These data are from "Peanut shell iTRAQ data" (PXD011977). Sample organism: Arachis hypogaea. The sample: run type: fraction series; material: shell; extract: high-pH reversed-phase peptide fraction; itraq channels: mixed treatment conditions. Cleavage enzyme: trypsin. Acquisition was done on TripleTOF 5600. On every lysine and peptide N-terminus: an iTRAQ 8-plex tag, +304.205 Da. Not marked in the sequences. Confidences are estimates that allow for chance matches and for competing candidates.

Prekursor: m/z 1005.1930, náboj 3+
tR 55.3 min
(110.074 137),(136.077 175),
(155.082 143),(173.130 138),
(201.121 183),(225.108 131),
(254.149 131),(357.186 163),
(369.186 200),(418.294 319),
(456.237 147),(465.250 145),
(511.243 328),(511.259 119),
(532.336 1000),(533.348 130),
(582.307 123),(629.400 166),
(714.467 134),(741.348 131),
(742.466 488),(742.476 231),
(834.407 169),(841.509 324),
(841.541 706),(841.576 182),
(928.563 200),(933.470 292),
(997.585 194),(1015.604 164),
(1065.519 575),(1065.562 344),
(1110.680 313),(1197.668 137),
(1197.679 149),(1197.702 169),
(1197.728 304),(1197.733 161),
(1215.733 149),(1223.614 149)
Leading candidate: LNPLVSSLSLYDIAGTPGVAADVSHVN [99%]
Mods: only the fixed ones | Molecular formula: C127[13C]7H217N34[15N]O43 | Calculated mass: 3012.6075 Da | Mass error: -16.7 ppm | Matched intensity: 62% | Neutral mass: 3012.557 Da | Order taken from the database: L8-S9, L10-A14, G15-T16, P17-G18, V19-A20, A21-S24, H25-N27
Matched peaks: {"H immonium": 110.074, "Y immonium": 136.077, "internal PG": 155.082, "internal SL-CO": 173.130, "internal SL": 201.121, "internal PGV": 254.149, "y3+": 369.186, "b1+": 418.294, "y9++": 456.237, "b2+": 532.336, "b3+": 629.400, "y7+": 741.348, "b4+": 742.476, "y17-H2O++": 834.407, "b5+": 841.541, "b6+": 928.563, "b7-H2O+": 997.585, "b7+": 1015.604, "y11+": 1065.519, "b8-H2O+": 1110.680, "b9-H2O+": 1197.702, "b9+": 1215.733, "y13+": 1223.614}